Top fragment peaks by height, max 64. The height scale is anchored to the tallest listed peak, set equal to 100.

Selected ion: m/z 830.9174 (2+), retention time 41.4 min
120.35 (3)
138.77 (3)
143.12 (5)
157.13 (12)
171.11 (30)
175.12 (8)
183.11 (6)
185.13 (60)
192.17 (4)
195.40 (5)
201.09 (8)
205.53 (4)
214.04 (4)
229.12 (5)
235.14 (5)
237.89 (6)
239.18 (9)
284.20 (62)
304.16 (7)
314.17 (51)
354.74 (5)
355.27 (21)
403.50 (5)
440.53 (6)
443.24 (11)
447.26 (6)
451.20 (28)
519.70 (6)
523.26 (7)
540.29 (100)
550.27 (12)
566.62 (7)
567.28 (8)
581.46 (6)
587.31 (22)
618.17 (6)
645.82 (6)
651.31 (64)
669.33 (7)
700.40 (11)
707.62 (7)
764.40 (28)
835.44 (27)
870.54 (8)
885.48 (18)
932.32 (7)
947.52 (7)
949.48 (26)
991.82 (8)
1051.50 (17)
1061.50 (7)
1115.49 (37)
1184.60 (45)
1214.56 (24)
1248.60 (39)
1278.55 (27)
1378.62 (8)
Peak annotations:
m/z 651.31: y5
m/z 185.13: b2
m/z 314.17: b3
m/z 1184.60: y11-CH4SO
m/z 1248.60: y11
m/z 451.20: y3
m/z 764.40: y6
m/z 835.44: y7
m/z 949.48: y8
m/z 587.31: y5-CH4SO
m/z 885.48: y8-CH4SO
m/z 550.27: y4
m/z 157.13: a2
m/z 700.40: y6-CH4SO
m/z 567.28: b6-NH3
m/z 175.12: y1
m/z 304.16: y2
Matches:
1) LAEVGNQNAITVM[Oxidation]ER	99%
Formula: C68H117N21O25S
Precursor mass error: -2.9 ppm
Protein's organism: Candidatus Thiodictyon
Measured neutral mass: 1659.820 Da
Looks chimeric with: VALVYGQM[Oxidation]NEPPGNR (2+), giving b2 171.11, b3 284.20, y4 443.24, y5 540.29, y6 669.33, y10 1115.49, y11 1278.55

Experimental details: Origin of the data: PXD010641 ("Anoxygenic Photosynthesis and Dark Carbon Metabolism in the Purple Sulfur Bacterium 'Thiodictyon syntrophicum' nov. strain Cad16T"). This sample is of Candidatus Thiodictyon syntrophicum str. Cad16 origin. Conditions of this sample: strain: Cad16T; genome: GCA_002813775.1; material: cells from in situ dialysis bag culture; medium: autotrophic Pfennig's medium II; setting: Lake Cadagno chemocline, in situ. Proteolytic enzyme: trypsin. Spectra from Q Exactive, fragmentation method HCD.